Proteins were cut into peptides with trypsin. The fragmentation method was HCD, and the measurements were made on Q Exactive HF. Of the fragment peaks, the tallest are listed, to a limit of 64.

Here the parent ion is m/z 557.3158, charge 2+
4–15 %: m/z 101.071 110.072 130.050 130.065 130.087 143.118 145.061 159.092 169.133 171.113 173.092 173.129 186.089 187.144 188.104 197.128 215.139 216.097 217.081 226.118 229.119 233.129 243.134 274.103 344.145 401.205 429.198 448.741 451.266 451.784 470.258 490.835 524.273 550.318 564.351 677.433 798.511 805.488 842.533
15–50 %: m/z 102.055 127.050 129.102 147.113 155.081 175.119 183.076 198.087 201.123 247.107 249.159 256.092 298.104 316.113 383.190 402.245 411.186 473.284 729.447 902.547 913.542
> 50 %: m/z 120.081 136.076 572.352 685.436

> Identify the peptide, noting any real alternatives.
EADLLIVGQR
ID confidence: 0.95
Competing matches: none

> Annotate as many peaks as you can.
101.071 imm. Q | 102.055 a1 | 173.092 a2 | 175.119 y1 | 183.076 b2-H2O | 298.104 b3-H2O | 316.113 b3 | 401.205 a4 | 411.186 b4-H2O | 429.198 b4 | 524.273 b5-H2O | 572.352 y5 | 685.436 y6 | 913.542 y8